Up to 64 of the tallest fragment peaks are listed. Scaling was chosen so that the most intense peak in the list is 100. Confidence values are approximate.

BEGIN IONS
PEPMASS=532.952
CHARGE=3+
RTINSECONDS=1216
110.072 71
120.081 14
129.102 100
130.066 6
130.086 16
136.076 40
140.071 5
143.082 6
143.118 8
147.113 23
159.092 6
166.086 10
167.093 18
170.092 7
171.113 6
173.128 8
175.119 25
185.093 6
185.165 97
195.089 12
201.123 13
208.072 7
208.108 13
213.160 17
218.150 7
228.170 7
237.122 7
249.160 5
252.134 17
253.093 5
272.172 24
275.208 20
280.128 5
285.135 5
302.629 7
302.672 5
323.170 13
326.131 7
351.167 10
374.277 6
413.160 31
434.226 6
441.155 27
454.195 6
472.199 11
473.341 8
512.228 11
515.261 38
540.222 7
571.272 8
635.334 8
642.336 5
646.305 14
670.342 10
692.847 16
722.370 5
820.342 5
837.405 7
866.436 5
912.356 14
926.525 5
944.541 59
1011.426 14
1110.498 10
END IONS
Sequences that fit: {"LVDMGHPTSADVVKK": "near certain"}
Mods: none; Matched intensity: 48%; Bonds covered: 7 of 14; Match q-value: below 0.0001; From protein: Spectrin alpha actinin (EmuJ_000151600, A0A087VZH0); Taxon: Echinococcus multilocularis; Neutral mass: 1595.834 Da
Peak annotations:
110.072	immonium H
129.102	y1-H2O
130.086	y1-NH3
147.113	y1
185.165	a2
213.160	b2
275.208	y2
326.131	internal MGH
374.277	y3
441.155	internal DMGH
473.341	y4
571.272	internal PTSADV
635.334	y12 2+
692.847	y13 2+
926.525	y9-H2O
944.541	y9

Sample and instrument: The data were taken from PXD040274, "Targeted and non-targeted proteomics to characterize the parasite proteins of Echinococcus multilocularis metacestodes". Organism of origin: Echinococcus multilocularis. Sample conditions: material: metacestode vesicle tissue; method: nanoLC C18, Q Exactive, data-dependent label-free. Enzyme used for proteolysis: trypsin. Precursors were fragmented using HCD.